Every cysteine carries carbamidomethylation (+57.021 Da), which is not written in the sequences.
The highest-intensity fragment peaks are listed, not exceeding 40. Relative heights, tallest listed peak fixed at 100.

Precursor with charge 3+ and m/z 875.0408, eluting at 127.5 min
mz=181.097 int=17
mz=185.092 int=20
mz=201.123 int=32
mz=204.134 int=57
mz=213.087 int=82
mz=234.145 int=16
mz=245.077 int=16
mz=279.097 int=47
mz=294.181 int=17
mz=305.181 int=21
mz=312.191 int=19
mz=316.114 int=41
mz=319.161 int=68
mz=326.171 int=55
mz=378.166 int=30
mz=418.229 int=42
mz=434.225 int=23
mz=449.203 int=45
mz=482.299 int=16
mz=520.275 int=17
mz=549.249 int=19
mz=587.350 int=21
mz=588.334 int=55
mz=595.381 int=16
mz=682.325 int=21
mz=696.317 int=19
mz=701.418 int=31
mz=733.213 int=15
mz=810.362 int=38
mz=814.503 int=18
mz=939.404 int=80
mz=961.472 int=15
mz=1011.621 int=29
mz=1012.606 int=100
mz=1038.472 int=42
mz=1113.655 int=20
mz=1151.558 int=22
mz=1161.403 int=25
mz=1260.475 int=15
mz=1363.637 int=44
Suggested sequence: AEDIEEEDDDVPDLVENFDEASK
Assignment confidence: very high
Precursor error: +1.0 ppm
Matched intensity: 36%
Bond coverage: 12 of 22
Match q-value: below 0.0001
Residues whose order the peaks leave open: A1-D3, I4-D10, P12-D13, S22-K23
Fragment ions:
  939.404 y_8
  326.171 int. PDL
  1363.637 y_12
  1038.472 y_9
  316.114 b_3
  810.362 y_7
  1161.403 b_10
  434.225 y_4
  1151.558 y_10
  682.325 y_12(2+)
  305.181 y_3
  549.249 y_5
  696.317 y_6
  234.145 y_2
  1260.475 b_11

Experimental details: Sample: Dicentrarchus labrax. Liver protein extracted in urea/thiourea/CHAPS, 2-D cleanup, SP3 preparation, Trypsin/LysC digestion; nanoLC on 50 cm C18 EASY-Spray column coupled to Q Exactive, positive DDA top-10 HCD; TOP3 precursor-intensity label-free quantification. Experimental condition: material: liver; time: 85 days of feeding. Proteolytic enzyme: trypsin. The mass spectrometer was Q Exactive.